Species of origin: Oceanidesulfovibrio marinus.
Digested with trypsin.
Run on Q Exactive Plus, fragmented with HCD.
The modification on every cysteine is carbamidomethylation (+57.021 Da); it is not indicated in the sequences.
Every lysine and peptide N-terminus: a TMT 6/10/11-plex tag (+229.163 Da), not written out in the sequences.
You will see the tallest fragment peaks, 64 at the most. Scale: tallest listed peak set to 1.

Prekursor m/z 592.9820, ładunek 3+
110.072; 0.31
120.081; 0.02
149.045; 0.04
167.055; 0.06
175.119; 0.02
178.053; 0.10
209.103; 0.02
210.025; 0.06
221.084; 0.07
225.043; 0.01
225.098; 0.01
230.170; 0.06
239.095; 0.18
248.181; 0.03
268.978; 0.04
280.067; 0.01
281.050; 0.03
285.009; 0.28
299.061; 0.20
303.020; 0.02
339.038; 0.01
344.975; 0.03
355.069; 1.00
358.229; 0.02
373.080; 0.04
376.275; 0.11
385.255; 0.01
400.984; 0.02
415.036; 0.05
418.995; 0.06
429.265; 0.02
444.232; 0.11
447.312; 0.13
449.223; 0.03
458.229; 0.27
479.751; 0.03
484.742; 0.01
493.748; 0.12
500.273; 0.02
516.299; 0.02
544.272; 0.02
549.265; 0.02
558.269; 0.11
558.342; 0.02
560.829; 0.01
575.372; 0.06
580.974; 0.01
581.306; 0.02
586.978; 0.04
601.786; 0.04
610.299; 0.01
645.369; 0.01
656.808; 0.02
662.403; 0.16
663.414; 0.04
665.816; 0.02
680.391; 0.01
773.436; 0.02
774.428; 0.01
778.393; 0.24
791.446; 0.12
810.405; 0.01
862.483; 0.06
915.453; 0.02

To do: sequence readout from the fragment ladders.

Precursor m/z 592.9820, charge 3+, neutral mass 1775.924 Da.

y series read C-terminus first; origin at water plus a proton (19.018):
y1 376.275: +357.257 = K(+229.16)
y2 447.312: +71.037 = A
y3 575.372: +128.060 = Q
y4 662.403: +87.031 = S
y5 791.446: +129.043 = E
y6 862.483: +71.037 = A
MH+ exceeds the last y ion by 914.45, corresponding to a gap, left open

The b-ion series, read from the N-terminus, with a start of 1.007 (one proton):
b1 358.229: +357.222 = Q with the terminal +229.16
b2 429.265: +71.036 = A
b3 516.299: +87.034 = S
b5 778.393: +262.094 = possibly D + F, or M + M
b6 915.453: +137.060 = H

Combined: QAS{262.094}HAESQAK. These steps give only the mass of each gap.

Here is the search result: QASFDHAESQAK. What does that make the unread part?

262.094: FD, 262.095 by calculation
Total: 1775.921 Da calculated, 1775.924 Da from the precursor.

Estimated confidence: secure, 99%
Identified fragments: 110.072 = imm. H | 120.081 = imm. F | 209.103 = internal HA | 230.170 = cleaved tag | 358.229 = b1 | 376.275 = y1 | 429.265 = b2 | 447.312 = y2 | 449.223 = b6-H2O(2+) | 458.229 = b6(2+) | 484.742 = b7-H2O(2+) | 493.748 = b7(2+) | 500.273 = y7(2+) | 516.299 = b3 | 549.265 = b8-H2O(2+) | 558.269 = b8(2+) | 558.342 = y3-NH3 | 575.372 = y3 | 586.978 = parent-H2O(3+) | 601.786 = b9(2+) | 656.808 = b10-H2O(2+) | 662.403 = y4 | 665.816 = b10(2+) | 773.436 = y5-H2O | 778.393 = b5 | 791.446 = y5 | 862.483 = y6 | 915.453 = b6